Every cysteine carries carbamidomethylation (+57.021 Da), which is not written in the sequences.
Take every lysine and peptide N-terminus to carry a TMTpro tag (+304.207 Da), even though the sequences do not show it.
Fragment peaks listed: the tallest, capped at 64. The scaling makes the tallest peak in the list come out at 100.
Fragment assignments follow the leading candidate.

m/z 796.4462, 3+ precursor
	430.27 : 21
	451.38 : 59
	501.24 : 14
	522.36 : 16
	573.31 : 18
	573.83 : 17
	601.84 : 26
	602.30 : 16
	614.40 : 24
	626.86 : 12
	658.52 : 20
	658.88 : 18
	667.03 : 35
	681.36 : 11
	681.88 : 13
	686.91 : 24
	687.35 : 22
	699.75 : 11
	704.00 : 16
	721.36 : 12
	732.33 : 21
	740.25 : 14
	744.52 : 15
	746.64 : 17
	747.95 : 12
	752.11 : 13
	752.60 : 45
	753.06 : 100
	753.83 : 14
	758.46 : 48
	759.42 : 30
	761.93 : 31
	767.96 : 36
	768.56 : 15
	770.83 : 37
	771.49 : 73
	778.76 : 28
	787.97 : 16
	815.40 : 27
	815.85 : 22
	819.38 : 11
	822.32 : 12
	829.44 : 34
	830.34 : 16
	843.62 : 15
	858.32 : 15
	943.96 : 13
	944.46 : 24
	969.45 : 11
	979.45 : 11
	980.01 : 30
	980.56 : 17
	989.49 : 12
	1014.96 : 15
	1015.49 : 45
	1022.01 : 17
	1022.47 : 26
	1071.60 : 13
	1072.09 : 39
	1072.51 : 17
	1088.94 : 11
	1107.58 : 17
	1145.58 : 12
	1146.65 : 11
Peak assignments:
y4: 430.27
y5: 501.24
b11(2+): 658.52
b12(2+): 686.91
y16(2+) or b13-18(2+): 721.36
y8: 758.46
y8 iso1: 759.42
b14-18(2+): 770.83
b15(2+): 815.40
b5: 819.38
y9: 829.44
y9 iso1: 830.34
b18(2+): 943.96
b19(2+): 980.01
b20(2+): 1014.96
y11: 1015.49
b21(2+): 1071.60
y12: 1072.51
b9: 1145.58
Suggested sequence: TGDQLGAVVGIGSVAGEAAALAR (prob. 90%)
PTMs: only the fixed ones; Monoisotopic mass: 2386.3141 Da; Precursor error: +1.1 ppm; Share of listed intensity explained: 30%; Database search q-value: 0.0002; From protein: Putative DNA-binding protein (KY5_7737, A0A291QMU8); Measured neutral mass: 2386.317 Da; Order taken from the database: T1-L5, G6-V9, G10-I11, S13-V14, G16-A18, A22-R23

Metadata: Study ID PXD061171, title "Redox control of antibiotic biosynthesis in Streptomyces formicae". Species: Streptomyces formicae. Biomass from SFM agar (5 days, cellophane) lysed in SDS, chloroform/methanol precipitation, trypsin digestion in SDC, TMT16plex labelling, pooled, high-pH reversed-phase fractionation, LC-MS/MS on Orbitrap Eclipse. Recorded for this sample: material: whole-cell biomass; medium: SFM agar; time: 5 days growth. The enzyme used for digestion was trypsin. Spectra from Orbitrap Eclipse, fragmentation method CID. Fragment masses are of low resolution, good to about 0.5 m/z.